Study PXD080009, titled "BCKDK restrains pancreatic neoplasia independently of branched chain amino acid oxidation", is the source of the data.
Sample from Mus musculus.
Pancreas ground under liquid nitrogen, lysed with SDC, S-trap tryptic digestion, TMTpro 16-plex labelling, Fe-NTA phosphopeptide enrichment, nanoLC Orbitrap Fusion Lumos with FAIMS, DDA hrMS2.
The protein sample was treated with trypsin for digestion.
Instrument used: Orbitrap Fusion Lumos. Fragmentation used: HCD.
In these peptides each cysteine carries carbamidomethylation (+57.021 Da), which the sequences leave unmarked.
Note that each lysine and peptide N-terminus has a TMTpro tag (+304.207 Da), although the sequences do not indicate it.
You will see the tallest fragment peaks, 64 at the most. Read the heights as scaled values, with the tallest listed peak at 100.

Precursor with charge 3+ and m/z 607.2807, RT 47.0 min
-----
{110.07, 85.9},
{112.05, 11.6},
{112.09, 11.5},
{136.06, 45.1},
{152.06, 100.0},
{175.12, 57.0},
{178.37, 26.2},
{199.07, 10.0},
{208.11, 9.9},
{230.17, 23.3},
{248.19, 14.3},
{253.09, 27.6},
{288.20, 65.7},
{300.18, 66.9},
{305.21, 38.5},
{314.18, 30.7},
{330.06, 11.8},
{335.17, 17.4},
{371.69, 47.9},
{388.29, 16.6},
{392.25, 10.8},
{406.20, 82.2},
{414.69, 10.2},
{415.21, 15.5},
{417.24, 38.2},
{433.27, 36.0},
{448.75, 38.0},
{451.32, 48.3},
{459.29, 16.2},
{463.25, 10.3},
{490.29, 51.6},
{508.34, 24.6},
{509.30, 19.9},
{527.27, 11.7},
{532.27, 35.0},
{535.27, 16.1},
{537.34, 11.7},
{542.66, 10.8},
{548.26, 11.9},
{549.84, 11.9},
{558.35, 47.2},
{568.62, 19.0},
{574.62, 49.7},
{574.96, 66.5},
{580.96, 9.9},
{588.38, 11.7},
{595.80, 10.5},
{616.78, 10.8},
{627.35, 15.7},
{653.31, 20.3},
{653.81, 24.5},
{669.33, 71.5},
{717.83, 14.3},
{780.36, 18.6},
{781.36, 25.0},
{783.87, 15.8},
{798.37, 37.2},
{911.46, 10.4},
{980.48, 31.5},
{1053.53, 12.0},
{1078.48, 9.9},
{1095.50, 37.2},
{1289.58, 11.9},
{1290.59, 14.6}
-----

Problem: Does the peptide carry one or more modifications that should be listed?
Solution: Yes. To be listed: phosphorylation on S5.

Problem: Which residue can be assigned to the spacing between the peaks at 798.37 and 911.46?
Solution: The match is leucine or isoleucine (L/I): gap 113.09, residue mass 113.08.

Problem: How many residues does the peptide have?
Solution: 12 amino acid residues.

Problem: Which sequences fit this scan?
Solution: QGHDS[Phospho]LEHDELR (confidence 99%)

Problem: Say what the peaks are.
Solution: 110.07: imm(H); 112.09: imm(R-NH3); 175.12: y1; 253.09: internal HD; 288.20: y2; 305.21: cleaved tag; 314.18: b3(2+); 335.17: y5(2+); 371.69: b4(2+); 406.20: b5-H3PO4(2+); 417.24: y3; 433.27: b1; 490.29: b2; 527.27: b7-H3PO4(2+); 532.27: y4; 548.26: y9-H3PO4(2+); 574.62: precursor-H3PO4(3+); 574.96: precursor-H3PO4(3+) 13C; 595.80: b8-H3PO4(2+); 616.78: y10-H3PO4(2+); 627.35: b3; 653.31: b9-H3PO4(2+); 653.81: b9-H3PO4(2+) 13C; 669.33: y5; 717.83: b10-H3PO4(2+); 780.36: y6-H2O; 798.37: y6; 911.46: y7; 980.48: y8-H3PO4; 1053.53: b7-H3PO4; 1095.50: y9-H3PO4; 1289.58: y11-H3PO4; 1290.59: y11-H3PO4 13C

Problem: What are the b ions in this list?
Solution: b1, b2, b3 and b4.

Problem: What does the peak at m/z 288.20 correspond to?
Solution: mz=288.20; ion=y2; description=the last 2 residues (LR), charge 1+